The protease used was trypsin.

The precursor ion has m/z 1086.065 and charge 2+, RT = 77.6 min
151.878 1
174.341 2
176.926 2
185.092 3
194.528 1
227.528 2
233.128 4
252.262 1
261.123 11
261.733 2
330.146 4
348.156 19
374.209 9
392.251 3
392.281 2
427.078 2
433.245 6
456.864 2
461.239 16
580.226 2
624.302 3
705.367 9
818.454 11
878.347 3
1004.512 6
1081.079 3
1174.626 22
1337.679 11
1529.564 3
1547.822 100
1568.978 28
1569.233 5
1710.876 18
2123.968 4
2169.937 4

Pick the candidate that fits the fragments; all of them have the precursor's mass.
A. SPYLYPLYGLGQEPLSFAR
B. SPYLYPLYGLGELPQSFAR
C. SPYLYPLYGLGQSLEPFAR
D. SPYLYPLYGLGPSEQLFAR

Answer: B
Matched fragment ions of the b and y series: 9 for A, 11 for B, 9 for C and 9 for D.

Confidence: firm
Fragment assignments: y6 = 705.367, y7 +L = 818.454, y9 +GE = 1004.512, y11 +GL = 1174.626, y12 +Y = 1337.679, y14 +PL = 1547.822, y15 +Y = 1710.876, b2 +SP = 185.092, b3 +Y = 348.156, b4 +L = 461.239, b5 +Y = 624.302, b3-18 = 330.146, a4 = 433.245, int(PY-28) = 233.128, int(PY) = 261.123, int(PYL) = 374.209